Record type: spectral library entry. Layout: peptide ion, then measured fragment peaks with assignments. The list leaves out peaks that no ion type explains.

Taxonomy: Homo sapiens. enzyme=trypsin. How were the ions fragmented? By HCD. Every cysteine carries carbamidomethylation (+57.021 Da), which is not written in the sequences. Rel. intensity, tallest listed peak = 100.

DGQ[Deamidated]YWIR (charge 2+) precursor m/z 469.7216
112.09:1% imm R-NH3
136.08:17% imm Y
145.06:15% a2
155.05:4% b2-H2O
157.11:2% y1-H2O
158.09:5% y1-NH3
159.08:2% int. GQ[Deamidated]-CO
159.09:10% imm W
173.06:26% b2
175.12:54% y1
187.07:5% int. GQ[Deamidated]
265.12:1% int. Q[Deamidated]Y-CO
270.19:1% y2-H2O
271.18:11% y2-NH3
272.18:7% int. WI-CO
274.10:2% a3
284.09:8% b3-H2O
288.20:35% y2
293.11:2% int. Q[Deamidated]Y
300.17:2% int. WI
302.10:10% b3
322.16:5% int. YW-CO
350.15:10% int. YW
447.15:1% b4-H2O
457.26:5% y3-NH3
463.24:1% int. YWI
474.28:69% y3
620.32:5% y4-NH3
637.35:100% y4
766.39:9% y5
823.41:2% y6
Chance of being right: 0.99